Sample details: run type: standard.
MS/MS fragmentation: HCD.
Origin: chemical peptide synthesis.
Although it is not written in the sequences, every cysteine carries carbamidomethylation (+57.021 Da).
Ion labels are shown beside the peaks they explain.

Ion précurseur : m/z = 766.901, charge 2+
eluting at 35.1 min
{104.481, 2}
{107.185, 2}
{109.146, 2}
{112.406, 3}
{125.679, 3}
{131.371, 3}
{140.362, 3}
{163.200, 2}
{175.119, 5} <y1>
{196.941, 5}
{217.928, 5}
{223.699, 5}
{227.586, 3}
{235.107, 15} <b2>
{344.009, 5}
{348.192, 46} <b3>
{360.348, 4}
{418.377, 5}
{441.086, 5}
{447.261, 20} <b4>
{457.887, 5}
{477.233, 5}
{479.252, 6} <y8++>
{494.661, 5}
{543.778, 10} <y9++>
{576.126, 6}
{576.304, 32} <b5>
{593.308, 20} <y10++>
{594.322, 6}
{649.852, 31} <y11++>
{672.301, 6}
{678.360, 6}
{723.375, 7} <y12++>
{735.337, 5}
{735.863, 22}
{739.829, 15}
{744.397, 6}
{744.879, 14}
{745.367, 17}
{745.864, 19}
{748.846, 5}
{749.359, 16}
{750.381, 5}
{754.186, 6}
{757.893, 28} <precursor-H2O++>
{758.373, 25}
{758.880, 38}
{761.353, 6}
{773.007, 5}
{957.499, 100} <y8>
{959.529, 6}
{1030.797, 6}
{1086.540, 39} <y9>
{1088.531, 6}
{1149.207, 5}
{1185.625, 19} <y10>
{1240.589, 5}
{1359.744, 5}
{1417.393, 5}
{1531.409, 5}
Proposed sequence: SFLVEPEGIEKER (confidence 99%)
Calculated monoisotopic mass: 1531.7882 Da; Observed mass: 1531.787 Da; Order not shown by the fragments: P6-E12